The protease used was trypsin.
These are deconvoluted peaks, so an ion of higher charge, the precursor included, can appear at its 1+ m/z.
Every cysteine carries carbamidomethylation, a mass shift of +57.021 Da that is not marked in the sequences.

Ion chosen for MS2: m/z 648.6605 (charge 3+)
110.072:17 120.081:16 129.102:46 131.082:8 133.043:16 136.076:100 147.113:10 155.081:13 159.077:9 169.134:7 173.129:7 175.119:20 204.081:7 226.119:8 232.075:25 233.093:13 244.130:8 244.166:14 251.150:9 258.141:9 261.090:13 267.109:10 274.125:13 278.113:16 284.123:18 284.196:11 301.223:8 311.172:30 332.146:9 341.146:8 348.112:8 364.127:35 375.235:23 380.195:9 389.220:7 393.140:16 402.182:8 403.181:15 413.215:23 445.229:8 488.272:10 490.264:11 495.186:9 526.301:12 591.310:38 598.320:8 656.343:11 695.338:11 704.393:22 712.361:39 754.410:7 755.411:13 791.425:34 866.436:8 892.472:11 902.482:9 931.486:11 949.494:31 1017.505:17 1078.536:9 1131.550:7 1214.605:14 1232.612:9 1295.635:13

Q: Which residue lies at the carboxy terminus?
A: Residue: arginine (R).

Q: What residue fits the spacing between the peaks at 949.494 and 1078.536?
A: The match is glutamate (E): gap 129.042, residue mass 129.043.

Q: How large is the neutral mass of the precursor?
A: From (m/z − 1.00728) × 3 we get 1942.960 Da.

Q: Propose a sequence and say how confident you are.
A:
1. ASDKPVNPGEGTSLTDVTR | 99%

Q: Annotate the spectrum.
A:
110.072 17 ?
120.081 16 ?
129.102 46 ?
131.082 8 a_2+
133.043 16 ?
136.076 100 ?
147.113 10 ?
155.081 13 ?
159.077 9 b_2+
169.134 7 ?
173.129 7 ?
175.119 20 y_1+
204.081 7 ?
226.119 8 ?
232.075 25 ?
233.093 13 ?
244.130 8 ?
244.166 14 ?
251.150 9 ?
258.141 9 ?
261.090 13 ?
267.109 10 ?
274.125 13 ?
278.113 16 ?
284.123 18 internal-PGE
284.196 11 ?
301.223 8 ?
311.172 30 internal-PVN
332.146 9 ?
341.146 8 internal-PGEG
348.112 8 ?
364.127 35 ?
375.235 23 y_3+
380.195 9 ?
389.220 7 ?
393.140 16 ?
402.182 8 ?
403.181 15 ?
413.215 23 ?
445.229 8 ?
488.272 10 ?
490.264 11 y_4+
495.186 9 ?
526.301 12 ?
591.310 38 y_5+
598.320 8 b_6+
656.343 11 ?
695.338 11 b_7-NH3+
704.393 22 y_6+
712.361 39 b_7+
754.410 7 ?
755.411 13 ?
791.425 34 y_7+
866.436 8 b_9+
892.472 11 y_8+
902.482 9 ?
931.486 11 y_9-H2O+
949.494 31 y_9+
1017.505 17 ?
1078.536 9 y_10+
1131.550 7 ?
1214.605 14 y_12-H2O+
1232.612 9 y_12+
1295.635 13 ?

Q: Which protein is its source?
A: SFRICE_001661 (LOC118276206, A0A2H1VHI5, Spodoptera frugiperda), residues 276 to 294.

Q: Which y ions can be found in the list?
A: y1, y3, y4, y5, y6, y7, y8, y9, y10 and y12.

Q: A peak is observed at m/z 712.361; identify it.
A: For m/z 712.361, the assignment is b_7+: the first 7 residues (ASDKPVN), charge 1+.

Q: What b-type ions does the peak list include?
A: b2, b6, b7 and b9.